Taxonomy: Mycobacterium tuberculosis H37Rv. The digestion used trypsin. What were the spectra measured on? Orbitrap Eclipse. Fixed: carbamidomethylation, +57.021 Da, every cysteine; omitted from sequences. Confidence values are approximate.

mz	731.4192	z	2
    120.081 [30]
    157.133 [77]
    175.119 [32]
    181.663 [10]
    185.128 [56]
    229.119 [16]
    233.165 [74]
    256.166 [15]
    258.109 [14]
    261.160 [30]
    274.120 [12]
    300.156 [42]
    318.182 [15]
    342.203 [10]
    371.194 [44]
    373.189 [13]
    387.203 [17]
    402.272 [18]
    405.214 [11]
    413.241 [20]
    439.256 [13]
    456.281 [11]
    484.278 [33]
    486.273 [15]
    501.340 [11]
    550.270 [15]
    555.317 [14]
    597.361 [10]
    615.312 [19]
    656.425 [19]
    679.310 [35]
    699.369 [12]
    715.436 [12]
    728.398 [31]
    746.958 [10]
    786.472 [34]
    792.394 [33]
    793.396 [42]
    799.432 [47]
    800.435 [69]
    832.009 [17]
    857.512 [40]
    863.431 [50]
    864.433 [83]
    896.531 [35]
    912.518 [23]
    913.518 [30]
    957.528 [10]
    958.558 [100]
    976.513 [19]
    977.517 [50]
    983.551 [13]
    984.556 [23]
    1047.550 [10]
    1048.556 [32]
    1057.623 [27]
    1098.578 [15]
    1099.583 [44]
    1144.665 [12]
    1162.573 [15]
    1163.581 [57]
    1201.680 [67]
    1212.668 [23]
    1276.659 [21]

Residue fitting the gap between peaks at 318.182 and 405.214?
Observed difference: 87.032. Matching residue: serine (S). Residue mass: 87.032.

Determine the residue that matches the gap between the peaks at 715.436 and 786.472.
It works out to 71.036, which fits alanine (A) (residue mass 71.037).

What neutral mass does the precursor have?
1460.824 Da, which is the difference m/z − 1.00728 multiplied by 2.

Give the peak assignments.
| m/z | ion |
|---|---|
| 402.27 | y(4)+ |
| 501.34 | y(5)+ |
| 715.44 | y(7)+ |
| 786.47 | y(8)+ |
| 857.51 | y(9)+ |
| 958.56 | y(10)+ |
| 1057.62 | y(11)+ |
| 1144.67 | y(12)+ |
| 1201.68 | y(13)+ |
| 261.16 | b(2)+ |
| 318.18 | b(3)+ |
| 405.21 | b(4)+ |
| 387.20 | b(4)-H2O+ |
| 486.27 | b(5)-H2O+ |
| 233.17 | a(2)+ |
| 256.17 | int. AAI |
| 258.11 | int. AAD |
| 120.08 | F immonium |

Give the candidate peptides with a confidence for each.
LFGSVTAADVVAAIK, 0.99